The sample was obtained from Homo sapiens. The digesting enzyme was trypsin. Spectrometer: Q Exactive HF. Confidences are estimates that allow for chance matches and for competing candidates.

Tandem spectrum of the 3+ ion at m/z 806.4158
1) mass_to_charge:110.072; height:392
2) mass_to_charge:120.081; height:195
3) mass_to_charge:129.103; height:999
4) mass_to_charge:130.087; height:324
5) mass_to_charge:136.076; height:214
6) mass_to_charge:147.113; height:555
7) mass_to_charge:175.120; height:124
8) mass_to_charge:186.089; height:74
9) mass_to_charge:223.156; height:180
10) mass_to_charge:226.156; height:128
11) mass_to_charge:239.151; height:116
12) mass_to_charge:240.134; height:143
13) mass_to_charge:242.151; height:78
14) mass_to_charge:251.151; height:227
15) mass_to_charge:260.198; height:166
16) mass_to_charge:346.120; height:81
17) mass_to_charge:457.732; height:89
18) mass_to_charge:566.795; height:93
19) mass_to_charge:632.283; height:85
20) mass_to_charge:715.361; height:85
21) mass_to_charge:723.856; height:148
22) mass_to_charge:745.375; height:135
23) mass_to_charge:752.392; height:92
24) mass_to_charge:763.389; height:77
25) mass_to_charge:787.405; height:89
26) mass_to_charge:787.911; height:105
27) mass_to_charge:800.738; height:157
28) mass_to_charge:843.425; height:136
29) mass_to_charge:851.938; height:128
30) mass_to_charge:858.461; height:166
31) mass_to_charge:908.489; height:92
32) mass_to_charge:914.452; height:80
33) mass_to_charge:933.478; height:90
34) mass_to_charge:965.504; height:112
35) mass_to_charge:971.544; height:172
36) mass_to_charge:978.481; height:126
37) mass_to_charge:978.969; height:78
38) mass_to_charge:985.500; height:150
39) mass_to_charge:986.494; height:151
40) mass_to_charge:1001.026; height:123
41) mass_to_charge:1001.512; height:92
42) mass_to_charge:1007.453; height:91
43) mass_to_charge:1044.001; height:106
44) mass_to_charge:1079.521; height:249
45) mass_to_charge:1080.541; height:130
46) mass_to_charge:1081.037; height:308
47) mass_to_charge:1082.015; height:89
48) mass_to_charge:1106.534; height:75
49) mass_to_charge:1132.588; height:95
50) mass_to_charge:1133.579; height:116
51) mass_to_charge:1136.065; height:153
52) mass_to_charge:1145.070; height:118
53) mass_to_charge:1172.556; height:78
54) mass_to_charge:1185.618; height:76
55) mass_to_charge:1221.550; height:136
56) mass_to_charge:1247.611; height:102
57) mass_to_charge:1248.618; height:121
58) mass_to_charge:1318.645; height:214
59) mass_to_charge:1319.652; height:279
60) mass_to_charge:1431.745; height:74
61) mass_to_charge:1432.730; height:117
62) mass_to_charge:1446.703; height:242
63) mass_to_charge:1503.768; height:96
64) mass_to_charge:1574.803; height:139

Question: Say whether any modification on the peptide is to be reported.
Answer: Affirmative: oxidation on M4.

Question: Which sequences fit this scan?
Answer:
#1 HLSM[+15.9949]FILLPKDVEDESTGLEK | 95%

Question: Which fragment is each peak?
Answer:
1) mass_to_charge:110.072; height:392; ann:immonium H
2) mass_to_charge:120.081; height:195; ann:immonium F
3) mass_to_charge:129.103; height:999; ann:y1-H2O
4) mass_to_charge:130.087; height:324; ann:y1-NH3
5) mass_to_charge:136.076; height:214; ann:?
6) mass_to_charge:147.113; height:555; ann:y1
7) mass_to_charge:175.120; height:124; ann:?
8) mass_to_charge:186.089; height:74; ann:?
9) mass_to_charge:223.156; height:180; ann:a2
10) mass_to_charge:226.156; height:128; ann:?
11) mass_to_charge:239.151; height:116; ann:?
12) mass_to_charge:240.134; height:143; ann:?
13) mass_to_charge:242.151; height:78; ann:?
14) mass_to_charge:251.151; height:227; ann:b2
15) mass_to_charge:260.198; height:166; ann:?
16) mass_to_charge:346.120; height:81; ann:?
17) mass_to_charge:457.732; height:89; ann:?
18) mass_to_charge:566.795; height:93; ann:?
19) mass_to_charge:632.283; height:85; ann:b5
20) mass_to_charge:715.361; height:85; ann:?
21) mass_to_charge:723.856; height:148; ann:y13^2
22) mass_to_charge:745.375; height:135; ann:b6
23) mass_to_charge:752.392; height:92; ann:?
24) mass_to_charge:763.389; height:77; ann:y7
25) mass_to_charge:787.405; height:89; ann:?
26) mass_to_charge:787.911; height:105; ann:?
27) mass_to_charge:800.738; height:157; ann:parent-NH3^3
28) mass_to_charge:843.425; height:136; ann:?
29) mass_to_charge:851.938; height:128; ann:?
30) mass_to_charge:858.461; height:166; ann:b7
31) mass_to_charge:908.489; height:92; ann:?
32) mass_to_charge:914.452; height:80; ann:?
33) mass_to_charge:933.478; height:90; ann:?
34) mass_to_charge:965.504; height:112; ann:?
35) mass_to_charge:971.544; height:172; ann:b8
36) mass_to_charge:978.481; height:126; ann:?
37) mass_to_charge:978.969; height:78; ann:?
38) mass_to_charge:985.500; height:150; ann:?
39) mass_to_charge:986.494; height:151; ann:b17^2
40) mass_to_charge:1001.026; height:123; ann:?
41) mass_to_charge:1001.512; height:92; ann:?
42) mass_to_charge:1007.453; height:91; ann:y9
43) mass_to_charge:1044.001; height:106; ann:?
44) mass_to_charge:1079.521; height:249; ann:?
45) mass_to_charge:1080.541; height:130; ann:?
46) mass_to_charge:1081.037; height:308; ann:?
47) mass_to_charge:1082.015; height:89; ann:?
48) mass_to_charge:1106.534; height:75; ann:y10
49) mass_to_charge:1132.588; height:95; ann:?
50) mass_to_charge:1133.579; height:116; ann:?
51) mass_to_charge:1136.065; height:153; ann:b20^2
52) mass_to_charge:1145.070; height:118; ann:?
53) mass_to_charge:1172.556; height:78; ann:?
54) mass_to_charge:1185.618; height:76; ann:?
55) mass_to_charge:1221.550; height:136; ann:y11
56) mass_to_charge:1247.611; height:102; ann:?
57) mass_to_charge:1248.618; height:121; ann:?
58) mass_to_charge:1318.645; height:214; ann:?
59) mass_to_charge:1319.652; height:279; ann:?
60) mass_to_charge:1431.745; height:74; ann:?
61) mass_to_charge:1432.730; height:117; ann:?
62) mass_to_charge:1446.703; height:242; ann:y13
63) mass_to_charge:1503.768; height:96; ann:?
64) mass_to_charge:1574.803; height:139; ann:?

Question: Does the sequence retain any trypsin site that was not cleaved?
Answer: 1, located after K10.

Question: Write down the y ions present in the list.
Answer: y1, y7, y9, y10, y11 and y13.